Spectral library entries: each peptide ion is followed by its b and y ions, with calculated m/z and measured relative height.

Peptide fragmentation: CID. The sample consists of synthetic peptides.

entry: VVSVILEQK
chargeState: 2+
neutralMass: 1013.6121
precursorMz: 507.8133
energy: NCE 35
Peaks
147.11, 3 y1;
199.14, 26 b2;
275.17, 3 y2;
286.18, 5 b3;
385.24, 6 b4;
404.21, 19 y3;
408.74, 7 y7^2;
458.28, 4 y8^2;
498.33, 26 b5;
517.30, 18 y4;
611.41, 14 b6;
630.38, 23 y5;
729.45, 9 y6;
740.46, 3 b7;
816.48, 100 y7;
868.51, 13 b8;
915.55, 1 y8

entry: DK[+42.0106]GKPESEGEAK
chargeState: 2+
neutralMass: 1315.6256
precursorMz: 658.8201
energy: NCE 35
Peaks
218.15, 6 y2;
286.14, 14 b2;
343.16, 18 b3;
347.19, 1 y3;
404.21, 10 y4;
423.70, 2 y8^2;
457.22, 2 b8^2;
471.26, 5 b4;
487.74, 2 y9^2;
516.25, 8 y10^2;
533.26, 3 y5;
550.25, 2 b10^2;
568.31, 2 b5;
585.77, 3 b11^2;
601.31, 57 y11^2;
620.29, 12 y6;
697.35, 5 b6;
749.33, 3 y7;
784.38, 1 b7;
846.38, 100 y8;
913.43, 9 b8;
970.45, 2 b9;
974.48, 6 y9;
1031.50, 24 y10;
1099.49, 19 b10;
1170.53, 13 b11

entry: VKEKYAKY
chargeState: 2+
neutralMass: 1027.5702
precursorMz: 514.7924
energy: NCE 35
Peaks
182.08, 4 y1;
228.17, 12 b2;
272.64, 8 y4^2;
310.18, 6 y2;
324.69, 2 b5^2;
357.21, 13 b3;
360.21, 1 b6^2;
381.21, 5 y3;
401.21, 17 y6^2;
424.26, 100 b7^2;
465.26, 45 y7^2;
485.31, 62 b4;
544.28, 13 y4;
648.37, 10 b5;
672.37, 24 y5;
719.41, 15 b6;
801.41, 70 y6;
847.50, 12 b7;
929.51, 4 y7

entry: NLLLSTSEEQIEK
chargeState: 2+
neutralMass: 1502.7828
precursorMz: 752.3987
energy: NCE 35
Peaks
228.13, 7 b2;
276.16, 6 y2;
341.22, 58 b3;
389.24, 9 y3;
454.30, 28 b4;
517.30, 12 y4;
541.33, 11 b5;
638.84, 17 y11^2;
642.38, 6 b6;
646.34, 15 y5;
695.38, 2 y12^2;
729.41, 5 b7;
775.38, 21 y6;
858.46, 4 b8;
862.42, 36 y7;
963.46, 36 y8;
987.50, 7 b9;
1050.49, 100 y9;
1115.56, 9 b10;
1163.58, 68 y10;
1228.64, 12 b11;
1276.66, 22 y11;
1357.68, 10 b12

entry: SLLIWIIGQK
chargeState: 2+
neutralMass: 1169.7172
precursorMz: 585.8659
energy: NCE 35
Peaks
201.12, 16 b2;
275.17, 3 y2;
314.21, 43 b3;
332.19, 36 y3;
372.72, 1 y6^2;
427.29, 33 b4;
429.27, 3 y7^2;
445.28, 23 y4;
485.81, 29 y8^2;
542.35, 2 y9^2;
558.36, 23 y5;
613.37, 12 b5;
726.45, 23 b6;
744.44, 100 y6;
839.54, 28 b7;
857.52, 47 y7;
896.56, 6 b8;
970.61, 37 y8;
1024.62, 9 b9